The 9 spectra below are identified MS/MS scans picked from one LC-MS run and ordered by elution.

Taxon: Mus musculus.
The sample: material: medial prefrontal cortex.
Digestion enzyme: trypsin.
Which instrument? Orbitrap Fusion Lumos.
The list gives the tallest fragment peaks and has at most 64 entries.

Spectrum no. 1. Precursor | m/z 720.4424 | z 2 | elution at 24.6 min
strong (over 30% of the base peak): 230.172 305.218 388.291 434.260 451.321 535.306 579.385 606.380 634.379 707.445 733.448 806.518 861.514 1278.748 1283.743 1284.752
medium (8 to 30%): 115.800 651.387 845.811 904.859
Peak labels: {"y1 +K[TMTpro]": 451.321, "y2 +Q": 579.385, "y3 +Q": 707.445, "y4 +V": 806.518, "b1 +[TMTpro]-E": 434.260, "b2 +T": 535.306, "b3 +V": 634.379, "b4 +V": 733.448, "b5 +Q": 861.514, "a3": 606.380, "intact tag": 305.218}
Putative peptide: [TMTpro]-ETVVQQK[TMTpro]
Posterior probability: 0.99
Intensity explained: 59%

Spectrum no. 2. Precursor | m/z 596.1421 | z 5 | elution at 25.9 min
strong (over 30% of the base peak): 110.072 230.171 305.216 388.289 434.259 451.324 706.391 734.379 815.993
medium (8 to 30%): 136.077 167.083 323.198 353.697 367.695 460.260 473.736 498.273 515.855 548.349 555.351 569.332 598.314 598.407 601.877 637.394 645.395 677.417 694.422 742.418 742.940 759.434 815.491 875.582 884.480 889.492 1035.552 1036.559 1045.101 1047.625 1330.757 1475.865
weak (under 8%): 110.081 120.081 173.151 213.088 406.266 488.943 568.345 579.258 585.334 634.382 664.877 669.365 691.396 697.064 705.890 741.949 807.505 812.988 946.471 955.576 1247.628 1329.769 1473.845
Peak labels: {"y1 +K[TMTpro]": 451.324, "y3++ +K[TMTpro]F": 515.855, "y5++ +GD": 601.877, "y6++ +A": 637.394, "y7++ +N": 694.422, "y8++ +P": 742.940, "b1 +[TMTpro]-E": 434.259, "b3 +YH": 734.379, "b3++": 367.695, "b5 +PD": 946.471, "b5++": 473.736, "b6+++ +K[TMTpro]": 460.260, "b7+++ +N": 498.273, "a1": 406.266, "a2": 569.332, "a3": 706.391, "PD internal": 213.088, "PDK[TMTpro] internal": 645.395, "PDK[TMTpro]N internal": 759.434, "imm(H)": 110.072, "imm(F)": 120.081, "imm(Y)": 136.077, "intact tag": 305.216}
Putative peptide: [TMTpro]-EYHPDK[TMTpro]NPNAGDK[TMTpro]FK[TMTpro]
Posterior probability: 0.99
Intensity explained: 52%

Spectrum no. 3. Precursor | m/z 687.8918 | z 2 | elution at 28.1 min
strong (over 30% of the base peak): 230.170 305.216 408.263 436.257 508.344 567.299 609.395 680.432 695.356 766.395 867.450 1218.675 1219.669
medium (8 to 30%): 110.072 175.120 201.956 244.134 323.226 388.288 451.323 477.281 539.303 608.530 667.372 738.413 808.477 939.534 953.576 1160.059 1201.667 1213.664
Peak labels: {"y1 +K[TMTpro]": 451.323, "y2 +G": 508.344, "y3 +T": 609.395, "y4 +A": 680.432, "y6 +MQ": 939.534, "b1 +[TMTpro]-M": 436.257, "b2 +M": 567.299, "b3 +Q": 695.356, "b4 +A": 766.395, "b5 +T": 867.450, "a1": 408.263, "a2": 539.303, "a3": 667.372, "intact tag": 305.216}
Putative peptide: [TMTpro]-MMQATGK[TMTpro]
Posterior probability: 0.99
Intensity explained: 54%

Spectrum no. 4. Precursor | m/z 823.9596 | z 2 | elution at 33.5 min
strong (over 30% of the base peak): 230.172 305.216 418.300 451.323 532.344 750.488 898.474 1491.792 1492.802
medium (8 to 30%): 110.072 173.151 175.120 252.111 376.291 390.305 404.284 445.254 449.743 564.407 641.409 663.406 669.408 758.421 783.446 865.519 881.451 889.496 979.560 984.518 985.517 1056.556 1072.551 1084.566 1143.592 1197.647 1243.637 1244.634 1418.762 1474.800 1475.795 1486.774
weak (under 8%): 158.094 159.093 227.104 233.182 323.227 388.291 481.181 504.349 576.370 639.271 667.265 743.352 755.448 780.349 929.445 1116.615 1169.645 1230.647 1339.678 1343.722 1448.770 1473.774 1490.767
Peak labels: {"y1 +R": 175.120, "y5": 445.254, "y8 +LAE": 758.421, "y10 +PE": 984.518, "y13 +TAS": 1243.637, "b1 +[TMTpro]-V": 404.284, "b3 +TA": 576.370, "b4 +S": 663.406, "b6 +PE": 889.496, "y1-NH3": 158.094, "a1": 376.291, "intact tag": 305.216}
Putative peptide: [TMTpro]-VTASPELAEAAAGR
Posterior probability: 0.90
Intensity explained: 16%

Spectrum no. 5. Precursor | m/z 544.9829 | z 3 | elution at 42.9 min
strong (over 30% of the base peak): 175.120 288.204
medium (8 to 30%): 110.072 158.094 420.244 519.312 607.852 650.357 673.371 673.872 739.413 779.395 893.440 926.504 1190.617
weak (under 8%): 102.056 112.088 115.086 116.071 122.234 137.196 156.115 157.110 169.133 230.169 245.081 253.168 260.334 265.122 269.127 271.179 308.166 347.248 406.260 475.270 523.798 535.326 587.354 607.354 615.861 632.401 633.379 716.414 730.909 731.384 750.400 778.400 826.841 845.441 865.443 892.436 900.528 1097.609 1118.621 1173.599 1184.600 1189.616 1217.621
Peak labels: {"y1 +R": 175.120, "y2 +L": 288.204, "y5 +LAD": 587.354, "y7 +EE": 845.441, "y10++ +VLR": 607.354, "b1 +[TMTpro]-D": 420.244, "b2 +V": 519.312, "b3 +L": 632.401, "b6++ +REE": 523.798, "b8++ +LA": 615.861, "b9++ +D": 673.371, "y1-H2O": 157.110, "y1-NH3": 158.094, "y2-NH3": 271.179, "y9-NH3": 1097.609, "b5-NH3": 900.528, "imm(E)": 102.056, "imm(R-NH3)": 112.088, "b9++ 13C": 673.872}
Putative peptide: [TMTpro]-DVLREELADLR
Posterior probability: 0.99
Intensity explained: 55%

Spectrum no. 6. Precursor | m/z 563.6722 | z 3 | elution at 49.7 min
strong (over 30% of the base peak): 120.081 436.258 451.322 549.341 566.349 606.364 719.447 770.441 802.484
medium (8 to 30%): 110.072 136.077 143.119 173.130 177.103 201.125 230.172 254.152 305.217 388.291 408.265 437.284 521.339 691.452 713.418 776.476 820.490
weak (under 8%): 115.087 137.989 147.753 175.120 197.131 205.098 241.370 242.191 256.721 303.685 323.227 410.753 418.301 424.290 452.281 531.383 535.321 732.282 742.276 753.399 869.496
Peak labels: {"y1 +K[TMTpro]": 451.322, "y2 +D": 566.349, "y3 +F": 713.418, "y4 +G": 770.441, "b1 +[TMTpro]-M": 436.258, "b2 +I": 549.341, "b3 +G": 606.364, "b4 +L": 719.447, "b5 +T": 820.490, "b5-H2O": 802.484, "a1": 408.265, "a4": 691.452, "TV-CO internal": 173.130, "GF-CO internal": 177.103, "TV internal": 201.125, "GF internal": 205.098, "imm(F)": 120.081, "intact tag": 305.217}
Putative peptide: [TMTpro]-MIGLTVGFDK[TMTpro]
Posterior probability: 0.99
Intensity explained: 74%

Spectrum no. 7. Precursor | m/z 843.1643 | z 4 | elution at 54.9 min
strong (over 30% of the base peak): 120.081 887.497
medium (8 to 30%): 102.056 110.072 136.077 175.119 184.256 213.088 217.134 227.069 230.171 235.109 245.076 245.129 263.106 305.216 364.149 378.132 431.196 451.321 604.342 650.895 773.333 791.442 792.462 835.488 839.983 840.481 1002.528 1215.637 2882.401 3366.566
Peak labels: {"y1 +R": 175.119, "y5": 604.342, "y8 +PSV": 887.497, "y9 +D": 1002.528, "y11++ +FK[TMTpro]": 791.442, "y12++ +P": 839.983, "b2 +[Acetyl]-SD": 245.076, "b2-H2O": 227.069, "a1": 102.056, "a3": 364.149, "DP internal": 213.088, "PF-CO internal": 217.134, "PF internal": 245.129, "DFD internal": 378.132, "PFAD internal": 431.196, "PFK[TMTpro]D internal": 792.462, "imm(F)": 120.081, "intact tag": 305.216, "y12++ 13C": 840.481}
Putative peptide: [Acetyl]-SDFDSNPFADPDLNNPFK[TMTpro]DPSVTQVTR
Posterior probability: 0.90
Intensity explained: 72%

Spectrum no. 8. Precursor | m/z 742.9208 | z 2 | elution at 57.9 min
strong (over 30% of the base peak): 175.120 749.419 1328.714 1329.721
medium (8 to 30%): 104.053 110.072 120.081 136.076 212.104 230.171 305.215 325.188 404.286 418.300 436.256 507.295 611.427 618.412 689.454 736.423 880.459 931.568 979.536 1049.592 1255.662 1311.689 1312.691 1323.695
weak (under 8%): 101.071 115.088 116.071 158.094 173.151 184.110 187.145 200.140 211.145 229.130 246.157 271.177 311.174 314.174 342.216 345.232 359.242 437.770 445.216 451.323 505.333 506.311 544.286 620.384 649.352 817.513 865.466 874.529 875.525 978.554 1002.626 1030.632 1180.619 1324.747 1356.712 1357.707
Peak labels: {"y1 +R": 175.120, "y2 +A": 246.157, "y3 +L": 359.242, "y4 +F": 506.311, "y6 +MV": 736.423, "y7 +E": 865.466, "y8 +L": 978.554, "y9 +A": 1049.592, "b1 +[TMTpro]-M": 436.256, "b2 +A": 507.295, "b3 +L": 620.384, "b4 +E": 749.419, "b5 +M": 880.459, "b6 +V": 979.536, "y1-NH3": 158.094, "y2-NH3": 229.130, "y3-NH3": 342.216, "ALE internal": 314.174, "ALEM internal": 445.216, "imm(M)": 104.053, "imm(F)": 120.081, "intact tag": 305.215}
Putative peptide: [TMTpro]-MALEMVFLAR
Posterior probability: 0.99
Intensity explained: 37%

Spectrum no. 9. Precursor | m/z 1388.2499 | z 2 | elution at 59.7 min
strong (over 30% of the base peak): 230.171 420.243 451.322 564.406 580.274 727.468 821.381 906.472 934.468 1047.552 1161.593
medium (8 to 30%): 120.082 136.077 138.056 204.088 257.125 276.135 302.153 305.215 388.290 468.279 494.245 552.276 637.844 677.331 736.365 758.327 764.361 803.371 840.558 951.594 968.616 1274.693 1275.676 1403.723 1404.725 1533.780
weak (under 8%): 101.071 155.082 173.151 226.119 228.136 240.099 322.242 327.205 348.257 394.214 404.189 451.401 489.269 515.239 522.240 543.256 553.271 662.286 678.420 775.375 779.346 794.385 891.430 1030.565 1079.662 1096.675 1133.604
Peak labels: {"y1 +K[TMTpro]": 451.322, "y2 +I": 564.406, "y3 +Y": 727.468, "y4 +L": 840.558, "y5 +Q": 968.616, "y6 +Q": 1096.675, "b1 +[TMTpro]-D": 420.243, "b2 +C[Carbamidomethyl]": 580.274, "b3 +P": 677.331, "b4 +S": 764.361, "b5 +G": 821.381, "b6 +I": 934.468, "b7 +L": 1047.552, "b8 +N": 1161.593, "b10 +LE": 1403.723, "y5-NH3": 951.594, "b5-H2O": 803.371, "a2": 552.276, "a4": 736.365, "a6": 906.472, "a8": 1133.604, "LN internal": 228.136, "QQ internal": 257.125, "FQ internal": 276.135, "imm(Q)": 101.071, "imm(F)": 120.082, "imm(Y)": 136.077, "intact tag": 305.215, "b10 13C": 1404.725}
Putative peptide: [TMTpro]-DC[Carbamidomethyl]PSGILNLEEFQQLYIK[TMTpro]
Posterior probability: 0.99
Intensity explained: 71%